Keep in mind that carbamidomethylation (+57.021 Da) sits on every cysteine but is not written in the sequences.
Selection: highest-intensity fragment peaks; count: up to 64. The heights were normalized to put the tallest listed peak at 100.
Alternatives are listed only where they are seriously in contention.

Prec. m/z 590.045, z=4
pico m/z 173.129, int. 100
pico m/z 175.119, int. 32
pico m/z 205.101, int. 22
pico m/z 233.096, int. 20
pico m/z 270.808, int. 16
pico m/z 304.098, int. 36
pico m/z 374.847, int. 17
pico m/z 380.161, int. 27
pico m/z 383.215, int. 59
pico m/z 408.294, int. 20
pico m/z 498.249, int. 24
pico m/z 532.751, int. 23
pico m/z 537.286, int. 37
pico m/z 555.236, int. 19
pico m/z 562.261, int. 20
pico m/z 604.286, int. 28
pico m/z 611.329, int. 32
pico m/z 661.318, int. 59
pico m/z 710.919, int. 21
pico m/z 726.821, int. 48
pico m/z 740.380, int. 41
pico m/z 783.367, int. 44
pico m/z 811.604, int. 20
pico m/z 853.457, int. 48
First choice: SLTMFVLIMNGCHIEIDAHR (confident, 99%)
Backbone bonds with an ion: 10 of 19
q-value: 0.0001
Taxon: Homo sapiens
Observed mass: 2356.151 Da
Termini: one end was not made by the enzyme
Interpreted peaks:
175.12	y1 +R
383.22	y3 +AH
498.25	y4 +D
611.33	y5 +I
740.38	y6 +E
853.46	y7 +I
604.29	y10++ +GCH
661.32	y11++ +N
726.82	y12++ +M
783.37	y13++ +I
562.26	b5-H2O
173.13	a2
205.10	internal TM-CO
233.10	internal TM

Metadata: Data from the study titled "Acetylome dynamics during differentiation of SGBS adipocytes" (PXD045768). Biological source: Homo sapiens. Sample conditions: strain: SGBS; material: differentiating adipocytes (cells); treatment: adipogenic differentiation; extract: acetyl-lysine immunoaffinity enriched peptides. Digestion protease: trypsin. Data acquired on Q Exactive HF.